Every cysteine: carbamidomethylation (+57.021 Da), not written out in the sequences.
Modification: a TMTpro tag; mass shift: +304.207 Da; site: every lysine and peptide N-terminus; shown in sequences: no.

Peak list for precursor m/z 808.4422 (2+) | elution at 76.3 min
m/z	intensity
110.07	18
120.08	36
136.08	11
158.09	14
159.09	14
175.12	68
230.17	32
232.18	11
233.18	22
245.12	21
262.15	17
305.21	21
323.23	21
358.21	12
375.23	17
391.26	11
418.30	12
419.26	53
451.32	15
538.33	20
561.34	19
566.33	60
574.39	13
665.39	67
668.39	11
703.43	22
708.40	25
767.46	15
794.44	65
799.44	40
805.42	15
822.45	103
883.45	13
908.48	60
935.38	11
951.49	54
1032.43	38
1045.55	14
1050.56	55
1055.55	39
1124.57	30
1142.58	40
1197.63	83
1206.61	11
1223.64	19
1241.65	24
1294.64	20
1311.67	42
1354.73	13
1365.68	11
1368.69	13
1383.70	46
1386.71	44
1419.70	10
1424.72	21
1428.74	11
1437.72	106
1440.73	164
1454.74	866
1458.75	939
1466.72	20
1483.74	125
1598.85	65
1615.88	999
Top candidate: NFVENFSVISR
Confidence in the match: near certain
PTMs: only the fixed ones | Precursor error: +0.5 ppm | Share of listed intensity explained: 43% | Bonds covered: 10 of 10 | Protein match: Elongator complex protein 2 (Elp2, Q496Z0) | Residues: 468-478 | Organism: Rattus norvegicus | Precursor neutral mass: 1614.870 Da | Residues the ladder does not order: none
Fragment ions: 175.12 is y1 +R; 262.15 is y2 +S; 375.23 is y3 +I; 561.34 is y5 +SV; 708.40 is y6 +F; 822.45 is y7 +N; 951.49 is y8 +E; 1050.56 is y9 +V; 1197.63 is y10 +F; 419.26 is b1 +N; 566.33 is b2 +F; 665.39 is b3 +V; 794.44 is b4 +E; 908.48 is b5 +N; 1055.55 is b6 +F; 1142.58 is b7 +S; 1241.65 is b8 +V; 1354.73 is b9 +I; 158.09 is y1-17; 245.12 is y2-17; 358.21 is y3-17; 805.42 is y7-17; 1124.57 is b7-18; 1223.64 is b8-18; 391.26 is a1; 538.33 is a2; 799.44 is p-18^2+; 1615.88 is p; 120.08 is imm F; 305.21 is tag ion

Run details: The sample derives from Rattus norvegicus. Conditions of this sample: material: hippocampus; time: aged (70 weeks old at start); tmt mix: ethanol gavage and water gavage rats; fraction: 10. Protein cleavage by trypsin. The mass spectrometer used for acquisition was Q Exactive HF.